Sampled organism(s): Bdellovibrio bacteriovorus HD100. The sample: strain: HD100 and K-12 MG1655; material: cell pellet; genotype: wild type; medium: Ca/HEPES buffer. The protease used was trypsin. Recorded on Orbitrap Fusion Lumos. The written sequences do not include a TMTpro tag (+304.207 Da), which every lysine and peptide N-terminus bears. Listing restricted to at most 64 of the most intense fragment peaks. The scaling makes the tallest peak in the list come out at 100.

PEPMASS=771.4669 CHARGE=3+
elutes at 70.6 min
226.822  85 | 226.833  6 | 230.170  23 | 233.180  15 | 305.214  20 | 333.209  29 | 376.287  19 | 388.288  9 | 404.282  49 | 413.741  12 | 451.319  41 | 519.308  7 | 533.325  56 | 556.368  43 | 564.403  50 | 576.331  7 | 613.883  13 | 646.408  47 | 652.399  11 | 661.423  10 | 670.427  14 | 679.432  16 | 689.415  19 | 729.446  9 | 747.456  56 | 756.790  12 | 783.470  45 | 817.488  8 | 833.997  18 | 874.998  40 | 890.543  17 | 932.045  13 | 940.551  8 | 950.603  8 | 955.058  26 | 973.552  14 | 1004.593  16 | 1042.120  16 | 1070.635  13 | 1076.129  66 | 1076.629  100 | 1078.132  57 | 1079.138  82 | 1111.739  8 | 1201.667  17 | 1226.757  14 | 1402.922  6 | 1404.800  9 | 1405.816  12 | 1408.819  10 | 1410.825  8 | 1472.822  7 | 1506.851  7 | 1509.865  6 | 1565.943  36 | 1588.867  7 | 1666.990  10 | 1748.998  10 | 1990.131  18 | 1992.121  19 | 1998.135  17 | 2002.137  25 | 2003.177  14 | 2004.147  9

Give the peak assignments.
y1 +K (451.319); y2 +I (564.403); y3 +D (679.432); y4 +K (1111.739); y4++ (556.368); y5 +D (1226.757); y5++ (613.883); y6++ +I (670.427); y8 +PE (1565.943); y8++ (783.470); y9 +T (1666.990); y9++ (833.997); y10++ +I (890.543); y11++ +E (955.058); b1 +V (404.282); b2 +E (533.325); b3 +I (646.408); b4 +T (747.456); b6 +PE (973.552); b8 +ID (1201.667); b9++ +K (817.488); b10 +D (1748.998); b10++ (874.998); y3-H2O (661.423); b4-H2O (729.446); a1 (376.287); tag ion (305.214)

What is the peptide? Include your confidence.
VEITPEIDKDIK
Assignment confidence: almost certain

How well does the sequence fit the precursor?
Referenced to the computed m/z of 771.4680, the error is -1.4 ppm.

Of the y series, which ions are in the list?
y1, y2, y3, y4, y5, y6, y8, y9, y10 and y11.

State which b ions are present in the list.
b1, b2, b3, b4, b6, b8, b9 and b10.

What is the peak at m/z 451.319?
The peak at m/z 451.319 comes from y1, that is, the last residue (K), charge 1+.